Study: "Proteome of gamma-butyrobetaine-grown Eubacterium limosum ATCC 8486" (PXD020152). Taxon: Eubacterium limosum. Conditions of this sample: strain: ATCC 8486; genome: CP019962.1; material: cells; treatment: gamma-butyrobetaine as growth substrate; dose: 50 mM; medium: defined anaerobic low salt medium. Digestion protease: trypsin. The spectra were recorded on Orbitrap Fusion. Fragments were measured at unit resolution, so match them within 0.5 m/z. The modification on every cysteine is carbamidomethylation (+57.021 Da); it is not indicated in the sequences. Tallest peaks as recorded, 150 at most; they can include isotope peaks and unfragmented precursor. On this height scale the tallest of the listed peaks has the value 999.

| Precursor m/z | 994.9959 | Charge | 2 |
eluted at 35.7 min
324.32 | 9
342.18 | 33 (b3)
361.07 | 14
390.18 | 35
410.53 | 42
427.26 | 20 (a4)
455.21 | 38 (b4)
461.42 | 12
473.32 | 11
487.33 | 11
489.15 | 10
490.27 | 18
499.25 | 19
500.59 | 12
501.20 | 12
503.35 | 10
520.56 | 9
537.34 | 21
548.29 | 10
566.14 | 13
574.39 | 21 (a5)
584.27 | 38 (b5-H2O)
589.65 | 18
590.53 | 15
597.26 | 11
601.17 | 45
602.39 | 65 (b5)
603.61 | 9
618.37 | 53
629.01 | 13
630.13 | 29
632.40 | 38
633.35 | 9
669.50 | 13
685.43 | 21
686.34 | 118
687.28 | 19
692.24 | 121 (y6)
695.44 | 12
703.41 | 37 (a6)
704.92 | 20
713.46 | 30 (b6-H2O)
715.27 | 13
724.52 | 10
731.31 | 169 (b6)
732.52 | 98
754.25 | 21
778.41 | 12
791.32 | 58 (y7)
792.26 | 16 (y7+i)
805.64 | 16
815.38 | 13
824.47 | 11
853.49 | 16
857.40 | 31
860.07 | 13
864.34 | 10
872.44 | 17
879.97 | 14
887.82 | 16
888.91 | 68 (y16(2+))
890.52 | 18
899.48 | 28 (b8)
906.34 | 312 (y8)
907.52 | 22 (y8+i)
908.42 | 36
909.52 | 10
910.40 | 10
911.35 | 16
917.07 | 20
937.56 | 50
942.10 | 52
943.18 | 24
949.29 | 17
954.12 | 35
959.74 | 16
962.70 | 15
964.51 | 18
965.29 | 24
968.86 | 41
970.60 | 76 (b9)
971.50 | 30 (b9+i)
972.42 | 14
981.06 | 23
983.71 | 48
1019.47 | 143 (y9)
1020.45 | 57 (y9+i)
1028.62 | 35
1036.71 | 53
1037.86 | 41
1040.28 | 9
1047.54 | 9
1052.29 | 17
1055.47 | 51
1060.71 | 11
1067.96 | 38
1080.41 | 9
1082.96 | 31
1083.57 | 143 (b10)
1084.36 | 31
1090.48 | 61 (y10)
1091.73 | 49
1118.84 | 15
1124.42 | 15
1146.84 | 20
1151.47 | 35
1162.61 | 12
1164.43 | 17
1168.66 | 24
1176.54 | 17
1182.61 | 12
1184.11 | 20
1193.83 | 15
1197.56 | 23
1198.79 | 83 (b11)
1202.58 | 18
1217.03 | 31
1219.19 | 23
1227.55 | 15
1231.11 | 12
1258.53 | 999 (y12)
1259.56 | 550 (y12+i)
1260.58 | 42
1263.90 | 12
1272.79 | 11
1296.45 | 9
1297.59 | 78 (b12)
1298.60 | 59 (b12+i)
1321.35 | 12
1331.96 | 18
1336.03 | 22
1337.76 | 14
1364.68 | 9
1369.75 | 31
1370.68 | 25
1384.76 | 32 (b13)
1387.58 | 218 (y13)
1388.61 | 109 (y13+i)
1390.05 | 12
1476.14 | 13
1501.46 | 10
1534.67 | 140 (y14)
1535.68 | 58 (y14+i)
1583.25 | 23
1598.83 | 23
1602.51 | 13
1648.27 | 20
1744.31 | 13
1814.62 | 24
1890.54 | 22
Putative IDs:
1. VLELFEPAAIDVSDEDAR - 0.99
Elemental formula: C87H137N21O32 | Calculated mass: 1987.9739 Da | Precursor mass error: +1.7 ppm | Backbone bonds with an ion: 11 of 17 | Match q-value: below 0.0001 | Measured neutral mass: 1987.977 Da | Order not fixed by the main ion series: V1-L2, P7-A8, D14-R18